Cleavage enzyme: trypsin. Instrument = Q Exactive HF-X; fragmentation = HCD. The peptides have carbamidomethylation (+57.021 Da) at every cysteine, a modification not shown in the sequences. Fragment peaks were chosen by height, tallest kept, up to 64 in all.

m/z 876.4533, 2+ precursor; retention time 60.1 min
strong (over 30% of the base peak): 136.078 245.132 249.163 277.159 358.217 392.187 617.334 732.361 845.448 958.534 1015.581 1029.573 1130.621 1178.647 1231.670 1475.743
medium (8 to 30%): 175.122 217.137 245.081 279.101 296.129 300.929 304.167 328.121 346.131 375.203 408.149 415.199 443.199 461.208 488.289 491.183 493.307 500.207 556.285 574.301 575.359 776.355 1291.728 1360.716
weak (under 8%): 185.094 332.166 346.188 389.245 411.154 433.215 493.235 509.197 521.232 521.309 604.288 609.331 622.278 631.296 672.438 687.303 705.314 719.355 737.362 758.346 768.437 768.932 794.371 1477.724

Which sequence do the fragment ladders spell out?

Charge 2+ and m/z 876.4533 put the neutral mass of the precursor at 1750.892 Da.

y ladder as read from the C-terminus, with water plus a proton (19.018) as the base:
y1 175.122: +156.104 = R
y2 304.167: +129.045 = E
y3 375.203: +71.036 = A
y4 488.289: +113.086 = L/I
y5 617.334: +129.045 = E
y6 732.361: +115.027 = D
y7 845.448: +113.087 = L/I
y8 958.534: +113.086 = L/I
y9 1029.573: +71.039 = A
y10 1130.621: +101.048 = T
y11 1231.670: +101.049 = T
y12 1360.716: +129.046 = E
y13 1475.743: +115.027 = D
Subtract the last y ion from the whole peptide (MH+): 276.16 = a gap that could be L/I + Y

The b series is read from the N-terminus and starts from a proton (1.007):
b2 277.159: +276.152 = a gap that could be L/I + Y
b3 392.187: +115.028 = D
b4 521.232: +129.045 = E
b5 622.278: +101.046 = T
b7 794.371: +172.093 = a gap that could be A + T

Partial sequence: [276.152]DETTALLDELAER. I and L are not distinguished.

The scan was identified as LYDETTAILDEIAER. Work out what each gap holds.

Gap 276.152 -> LY (276.147)
Whole peptide: calculated 1750.863 Da, measured 1750.892.

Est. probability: 99%
Assigned peaks: y1 (175.12); y2 (304.17); y3 (375.20); y4 (488.29); y5 (617.33); y6 (732.36); y7 (845.45); y8 (958.53); y9 (1029.57); y10 (1130.62); y11 (1231.67); y12 (1360.72); y13 (1475.74); b2 (277.16); b3 (392.19); b4 (521.23); b5 (622.28); b7 (794.37); b6-H2O (705.31); b7-H2O (776.36); a2 (249.16); a4 (493.24); int. DE (245.08); int. YD (279.10); int. DET-H2O (328.12); int. DET (346.13); int. YDE (408.15); int. YDET (509.20); imm Y (136.08)